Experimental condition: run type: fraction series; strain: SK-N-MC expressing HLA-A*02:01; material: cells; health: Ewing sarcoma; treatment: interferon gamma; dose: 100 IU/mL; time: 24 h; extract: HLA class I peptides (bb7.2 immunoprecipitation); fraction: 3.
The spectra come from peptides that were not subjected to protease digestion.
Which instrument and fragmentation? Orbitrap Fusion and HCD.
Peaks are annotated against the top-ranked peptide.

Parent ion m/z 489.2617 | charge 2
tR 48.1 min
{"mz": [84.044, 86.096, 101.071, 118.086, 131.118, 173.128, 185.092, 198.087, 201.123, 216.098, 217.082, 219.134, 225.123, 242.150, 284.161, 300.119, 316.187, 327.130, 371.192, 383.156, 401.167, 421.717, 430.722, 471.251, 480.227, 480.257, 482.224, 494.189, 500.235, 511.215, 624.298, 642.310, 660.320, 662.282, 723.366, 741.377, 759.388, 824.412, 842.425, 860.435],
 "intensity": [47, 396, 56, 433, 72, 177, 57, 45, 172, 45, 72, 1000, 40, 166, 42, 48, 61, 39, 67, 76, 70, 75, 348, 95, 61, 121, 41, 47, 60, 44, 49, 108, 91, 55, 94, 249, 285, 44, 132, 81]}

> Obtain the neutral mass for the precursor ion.
976.509 Da; that is (m/z − 1.00728) times 2.

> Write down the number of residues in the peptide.
Length: 9 residues.

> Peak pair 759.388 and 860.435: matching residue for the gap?
The peaks are 101.047 apart, matching threonine (T) with residue mass 101.048.

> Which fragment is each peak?
219.134 is y(2), 118.086 is y(1), 86.096 is L/I immonium, 759.388 is b(7), 741.377 is b(7)-H2O, 201.123 is y(2)-H2O, 242.150 is b(2), 842.425 is b(8)-H2O, 480.257 is prec-H2O++, 642.310 is b(6)-H2O, 660.320 is b(6), 860.435 is b(8), 217.082 is int SE, 101.071 is Q immonium, 84.044 is E-H2O immonium, 216.098 is int QS, 198.087 is int QS-H2O, 225.123 is b(2)-NH3

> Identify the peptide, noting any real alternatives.
1. IQSETTVTV (prob. 99%)

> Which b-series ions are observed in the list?
b2, b6, b7 and b8.

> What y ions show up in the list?
y1 and y2.

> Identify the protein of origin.
Hemicentin-1 (HMCN1, Q96RW7), residues 876 to 884.